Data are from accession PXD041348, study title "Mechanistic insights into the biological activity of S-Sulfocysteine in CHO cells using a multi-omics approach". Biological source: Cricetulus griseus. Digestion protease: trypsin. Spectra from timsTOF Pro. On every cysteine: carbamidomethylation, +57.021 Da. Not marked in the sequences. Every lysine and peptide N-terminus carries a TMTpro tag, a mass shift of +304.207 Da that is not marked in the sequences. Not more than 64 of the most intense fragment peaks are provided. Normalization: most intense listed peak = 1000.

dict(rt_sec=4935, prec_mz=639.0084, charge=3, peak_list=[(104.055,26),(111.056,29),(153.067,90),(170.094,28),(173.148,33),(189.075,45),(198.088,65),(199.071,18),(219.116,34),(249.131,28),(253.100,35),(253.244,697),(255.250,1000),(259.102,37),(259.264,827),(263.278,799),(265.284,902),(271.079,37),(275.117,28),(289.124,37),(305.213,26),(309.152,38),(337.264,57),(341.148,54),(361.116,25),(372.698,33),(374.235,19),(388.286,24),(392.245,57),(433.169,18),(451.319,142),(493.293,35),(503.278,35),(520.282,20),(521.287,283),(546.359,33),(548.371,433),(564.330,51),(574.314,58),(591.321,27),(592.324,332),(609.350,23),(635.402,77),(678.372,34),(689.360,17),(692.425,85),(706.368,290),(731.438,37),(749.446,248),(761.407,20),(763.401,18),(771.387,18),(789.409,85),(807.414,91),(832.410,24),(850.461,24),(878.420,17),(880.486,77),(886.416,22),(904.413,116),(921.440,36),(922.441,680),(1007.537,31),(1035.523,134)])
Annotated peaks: 305.21 [cleaved tag], 392.25 [b1], 451.32 [y1], 493.29 [a2], 503.28 [b2-18], 521.29 [b2], 548.37 [y2], 564.33 [a3], 574.31 [b3-18], 592.32 [b3], 635.40 [y3], 678.37 [a4], 692.43 [y4], 706.37 [b4], 731.44 [y5-18], 749.45 [y5], 789.41 [b5-18], 807.41 [b5], 880.49 [y6], 922.44 [b6], 1035.52 [b7]
Call: SEANTDLMGGSPK (confident)
Monoisotopic mass: 1914.0014 Da | Matched intensity: 37% | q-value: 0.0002 | Species: Cricetulus griseus | Neutral mass: 1914.003 Da | Order not shown by the fragments: none